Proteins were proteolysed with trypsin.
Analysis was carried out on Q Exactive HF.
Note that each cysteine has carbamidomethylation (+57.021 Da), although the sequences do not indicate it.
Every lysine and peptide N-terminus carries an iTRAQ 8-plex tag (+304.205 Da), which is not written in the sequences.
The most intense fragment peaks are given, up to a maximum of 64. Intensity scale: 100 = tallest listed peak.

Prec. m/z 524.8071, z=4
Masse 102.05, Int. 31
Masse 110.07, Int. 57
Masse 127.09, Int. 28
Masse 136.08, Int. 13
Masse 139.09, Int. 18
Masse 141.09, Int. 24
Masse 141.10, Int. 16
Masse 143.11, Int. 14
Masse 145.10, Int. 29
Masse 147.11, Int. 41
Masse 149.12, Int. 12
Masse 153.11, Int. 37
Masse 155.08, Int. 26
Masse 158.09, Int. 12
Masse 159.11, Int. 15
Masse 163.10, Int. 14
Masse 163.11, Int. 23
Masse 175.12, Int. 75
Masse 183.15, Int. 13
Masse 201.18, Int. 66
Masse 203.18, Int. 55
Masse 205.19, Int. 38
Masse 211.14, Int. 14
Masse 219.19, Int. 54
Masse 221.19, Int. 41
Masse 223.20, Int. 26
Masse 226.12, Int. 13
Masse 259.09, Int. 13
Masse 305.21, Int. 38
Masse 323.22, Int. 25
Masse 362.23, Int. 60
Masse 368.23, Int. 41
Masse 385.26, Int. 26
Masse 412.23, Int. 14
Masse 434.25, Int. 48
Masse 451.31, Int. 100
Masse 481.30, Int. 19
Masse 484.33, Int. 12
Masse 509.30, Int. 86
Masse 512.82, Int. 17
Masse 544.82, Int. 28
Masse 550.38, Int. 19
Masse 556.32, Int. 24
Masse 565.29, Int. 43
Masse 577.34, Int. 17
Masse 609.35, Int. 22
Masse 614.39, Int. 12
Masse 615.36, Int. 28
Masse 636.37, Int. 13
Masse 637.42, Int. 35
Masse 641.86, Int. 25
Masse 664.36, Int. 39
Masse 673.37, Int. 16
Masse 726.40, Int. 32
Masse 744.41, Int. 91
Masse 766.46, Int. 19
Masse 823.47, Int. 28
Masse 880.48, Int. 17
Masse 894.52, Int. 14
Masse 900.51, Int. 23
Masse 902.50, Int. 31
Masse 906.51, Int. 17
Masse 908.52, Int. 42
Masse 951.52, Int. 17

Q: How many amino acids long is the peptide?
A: Residue count: 10.

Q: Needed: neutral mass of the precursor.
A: Evaluating 4 × (m/z − 1.00728) gives 2095.199 Da.

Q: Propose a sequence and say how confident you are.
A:
1. GFM[+15.9949]KEEISVK (99%)

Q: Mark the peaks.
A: 451.31 is y1, 550.38 is y2, 637.42 is y3, 362.23 is b1, 509.30 is b2, 544.82 is b4^2+, 609.35 is b5^2+, 481.30 is a2, 102.05 is imm. E, 305.21 is intact tag

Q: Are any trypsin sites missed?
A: Cleavage was missed after K4, for a total of 1.

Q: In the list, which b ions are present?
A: b1, b2, b4 and b5.

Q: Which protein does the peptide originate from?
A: Cystathionine beta-synthase (A0A8C2S5T4), residues 453 to 462 (other genes whose proteins hold it: 7).

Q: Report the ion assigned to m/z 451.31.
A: The peak at m/z 451.31 belongs to y1, i.e. the last residue (K), charge 1+.